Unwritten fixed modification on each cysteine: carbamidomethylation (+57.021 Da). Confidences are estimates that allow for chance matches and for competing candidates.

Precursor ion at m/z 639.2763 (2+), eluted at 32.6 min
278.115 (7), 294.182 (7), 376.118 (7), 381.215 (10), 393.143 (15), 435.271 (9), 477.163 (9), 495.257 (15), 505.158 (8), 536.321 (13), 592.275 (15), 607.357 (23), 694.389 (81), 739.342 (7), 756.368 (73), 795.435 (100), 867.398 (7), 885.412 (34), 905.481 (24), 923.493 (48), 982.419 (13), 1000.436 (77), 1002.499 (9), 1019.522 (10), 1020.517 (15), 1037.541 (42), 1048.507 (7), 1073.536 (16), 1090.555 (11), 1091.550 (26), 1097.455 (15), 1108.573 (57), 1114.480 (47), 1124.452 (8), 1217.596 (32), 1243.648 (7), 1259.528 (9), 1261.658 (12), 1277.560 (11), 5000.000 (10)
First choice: YNDEFNNSFK, confident, 99%
Calculated mass: 1276.5360 Da; Intensity explained: 38%; Bonds covered: 7 of 9; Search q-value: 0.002; Observed mass: 1276.538 Da
Annotated peaks: 278.12 b2; 294.18 y2; 376.12 b3-NH3; 381.22 y3; 393.14 b3; 495.26 y4; 505.16 b4-NH3; 592.28 y5-NH3; 739.34 y6-NH3; 756.37 y6; 867.40 y7-H2O; 885.41 y7; 982.42 y8-H2O; 1000.44 y8; 1097.46 y9-NH3; 1114.48 y9

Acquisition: In terms of species, the sample is from Adineta vaga. The sample: material: whole animal soluble protein extract. Proteolysis was carried out with trypsin. The mass spectrometer was timsTOF Pro.